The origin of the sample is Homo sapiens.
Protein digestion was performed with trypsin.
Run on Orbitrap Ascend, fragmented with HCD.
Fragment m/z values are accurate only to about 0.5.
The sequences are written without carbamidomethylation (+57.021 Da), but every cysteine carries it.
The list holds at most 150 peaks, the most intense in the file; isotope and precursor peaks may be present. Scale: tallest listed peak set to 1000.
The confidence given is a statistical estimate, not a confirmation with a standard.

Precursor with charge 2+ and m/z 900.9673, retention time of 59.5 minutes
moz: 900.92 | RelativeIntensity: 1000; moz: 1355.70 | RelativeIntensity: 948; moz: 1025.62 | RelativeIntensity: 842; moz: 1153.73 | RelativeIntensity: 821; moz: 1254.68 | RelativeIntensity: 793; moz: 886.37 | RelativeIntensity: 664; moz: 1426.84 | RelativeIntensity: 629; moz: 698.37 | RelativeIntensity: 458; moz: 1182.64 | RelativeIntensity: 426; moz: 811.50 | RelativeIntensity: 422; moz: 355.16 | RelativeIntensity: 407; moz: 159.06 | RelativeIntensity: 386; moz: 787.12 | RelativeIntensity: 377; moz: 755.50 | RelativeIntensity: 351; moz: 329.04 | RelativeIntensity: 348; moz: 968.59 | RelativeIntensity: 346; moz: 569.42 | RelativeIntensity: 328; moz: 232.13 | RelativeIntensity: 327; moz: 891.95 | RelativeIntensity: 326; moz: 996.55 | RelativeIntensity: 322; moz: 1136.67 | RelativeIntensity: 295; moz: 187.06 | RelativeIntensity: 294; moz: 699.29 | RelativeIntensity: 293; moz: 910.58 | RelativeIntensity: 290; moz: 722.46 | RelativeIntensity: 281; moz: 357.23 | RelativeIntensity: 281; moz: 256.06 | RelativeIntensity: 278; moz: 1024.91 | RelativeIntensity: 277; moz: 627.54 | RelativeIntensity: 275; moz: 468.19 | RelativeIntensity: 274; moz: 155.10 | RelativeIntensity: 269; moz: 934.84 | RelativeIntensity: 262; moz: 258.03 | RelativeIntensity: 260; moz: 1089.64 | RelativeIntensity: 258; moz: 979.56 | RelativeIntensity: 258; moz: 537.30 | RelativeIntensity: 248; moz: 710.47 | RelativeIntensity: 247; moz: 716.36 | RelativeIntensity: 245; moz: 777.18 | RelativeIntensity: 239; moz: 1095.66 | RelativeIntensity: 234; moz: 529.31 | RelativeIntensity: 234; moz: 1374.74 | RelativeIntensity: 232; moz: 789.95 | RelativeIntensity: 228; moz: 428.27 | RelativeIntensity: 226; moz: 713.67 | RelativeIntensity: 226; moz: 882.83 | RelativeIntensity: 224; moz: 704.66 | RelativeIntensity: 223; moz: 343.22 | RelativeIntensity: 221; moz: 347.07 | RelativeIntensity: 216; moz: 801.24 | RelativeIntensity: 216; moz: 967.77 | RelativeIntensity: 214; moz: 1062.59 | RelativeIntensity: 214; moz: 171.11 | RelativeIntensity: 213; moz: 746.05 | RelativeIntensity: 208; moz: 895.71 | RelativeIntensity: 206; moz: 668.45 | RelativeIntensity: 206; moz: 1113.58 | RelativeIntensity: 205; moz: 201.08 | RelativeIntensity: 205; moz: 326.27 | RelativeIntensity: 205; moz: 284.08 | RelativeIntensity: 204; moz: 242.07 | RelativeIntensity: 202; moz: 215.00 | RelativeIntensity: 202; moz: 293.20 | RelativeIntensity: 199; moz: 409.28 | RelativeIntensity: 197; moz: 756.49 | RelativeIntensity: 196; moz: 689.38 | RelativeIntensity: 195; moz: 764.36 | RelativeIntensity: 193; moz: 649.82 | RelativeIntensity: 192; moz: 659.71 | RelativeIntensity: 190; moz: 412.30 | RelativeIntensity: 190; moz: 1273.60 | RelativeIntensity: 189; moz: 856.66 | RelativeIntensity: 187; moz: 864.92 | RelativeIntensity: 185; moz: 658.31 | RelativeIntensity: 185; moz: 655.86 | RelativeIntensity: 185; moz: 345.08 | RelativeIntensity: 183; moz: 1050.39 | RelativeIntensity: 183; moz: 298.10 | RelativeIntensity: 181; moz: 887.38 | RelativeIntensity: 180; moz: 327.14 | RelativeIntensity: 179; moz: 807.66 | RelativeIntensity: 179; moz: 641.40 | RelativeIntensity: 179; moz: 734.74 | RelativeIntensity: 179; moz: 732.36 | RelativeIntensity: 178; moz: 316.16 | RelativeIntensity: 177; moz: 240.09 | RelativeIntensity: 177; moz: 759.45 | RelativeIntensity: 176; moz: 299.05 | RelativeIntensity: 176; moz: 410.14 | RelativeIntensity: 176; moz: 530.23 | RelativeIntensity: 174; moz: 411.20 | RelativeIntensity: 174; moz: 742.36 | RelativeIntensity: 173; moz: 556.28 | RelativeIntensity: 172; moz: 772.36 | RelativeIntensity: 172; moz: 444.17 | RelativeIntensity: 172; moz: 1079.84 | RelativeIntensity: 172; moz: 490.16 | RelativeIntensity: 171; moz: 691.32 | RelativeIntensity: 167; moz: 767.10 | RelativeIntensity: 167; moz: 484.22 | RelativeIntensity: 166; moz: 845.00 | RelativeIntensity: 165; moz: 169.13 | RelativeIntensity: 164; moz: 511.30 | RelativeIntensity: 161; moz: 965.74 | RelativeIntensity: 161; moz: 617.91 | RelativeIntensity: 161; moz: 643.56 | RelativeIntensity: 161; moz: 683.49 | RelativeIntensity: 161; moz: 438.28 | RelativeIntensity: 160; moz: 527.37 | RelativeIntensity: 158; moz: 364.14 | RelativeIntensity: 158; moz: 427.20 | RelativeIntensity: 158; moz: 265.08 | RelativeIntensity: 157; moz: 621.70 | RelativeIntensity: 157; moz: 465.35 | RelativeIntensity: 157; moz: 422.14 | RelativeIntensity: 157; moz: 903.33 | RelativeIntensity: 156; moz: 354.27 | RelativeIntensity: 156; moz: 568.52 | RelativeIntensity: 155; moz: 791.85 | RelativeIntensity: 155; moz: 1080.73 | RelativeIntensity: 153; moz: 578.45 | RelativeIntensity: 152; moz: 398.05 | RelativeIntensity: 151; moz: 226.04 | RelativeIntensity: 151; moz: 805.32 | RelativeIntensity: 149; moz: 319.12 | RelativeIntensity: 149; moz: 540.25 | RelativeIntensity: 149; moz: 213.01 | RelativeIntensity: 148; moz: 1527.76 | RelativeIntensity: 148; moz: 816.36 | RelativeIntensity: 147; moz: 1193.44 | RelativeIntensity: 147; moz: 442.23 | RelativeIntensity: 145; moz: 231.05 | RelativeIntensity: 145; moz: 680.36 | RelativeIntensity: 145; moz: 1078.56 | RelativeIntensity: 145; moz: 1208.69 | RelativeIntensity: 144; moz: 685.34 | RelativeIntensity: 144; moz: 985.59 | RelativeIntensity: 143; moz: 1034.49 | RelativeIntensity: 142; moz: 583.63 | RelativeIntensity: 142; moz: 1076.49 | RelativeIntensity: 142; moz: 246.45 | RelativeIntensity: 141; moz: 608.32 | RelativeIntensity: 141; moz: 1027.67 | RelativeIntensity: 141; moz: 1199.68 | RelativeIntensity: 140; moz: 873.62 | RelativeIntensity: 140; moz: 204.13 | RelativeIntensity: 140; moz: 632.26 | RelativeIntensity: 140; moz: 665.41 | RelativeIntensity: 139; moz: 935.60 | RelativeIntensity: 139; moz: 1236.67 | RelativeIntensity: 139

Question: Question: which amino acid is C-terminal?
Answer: Lysine, K.

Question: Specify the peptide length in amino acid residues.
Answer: Number of residues: 17.

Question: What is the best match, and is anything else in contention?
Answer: VSSTATTQDVIETLAEK(+8) (prob. 0.99)

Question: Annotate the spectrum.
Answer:
- 155.10: y(1)
- 284.08: y(2)
- 355.16: y(3)
- 468.19: y(4)
- 569.42: y(5)
- 698.37: y(6)
- 811.50: y(7)
- 910.58: y(8)
- 1025.62: y(9)
- 1153.73: y(10)
- 1254.68: y(11)
- 1355.70: y(12)
- 1426.84: y(13)
- 1527.76: y(14)
- 187.06: b(2)
- 680.36: y(6)-H2O
- 1136.67: y(10)-NH3
- 1236.67: y(11)-H2O
- 169.13: b(2)-H2O
- 256.06: b(3)-H2O
- 357.23: b(4)-H2O
- 428.27: b(5)-H2O
- 529.31: b(6)-H2O
- 159.06: a(2)
- 891.95: prec-H2O^2

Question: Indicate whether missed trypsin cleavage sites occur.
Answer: Zero missed sites.

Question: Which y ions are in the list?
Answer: y1, y2, y3, y4, y5, y6, y7, y8, y9, y10, y11, y12, y13 and y14.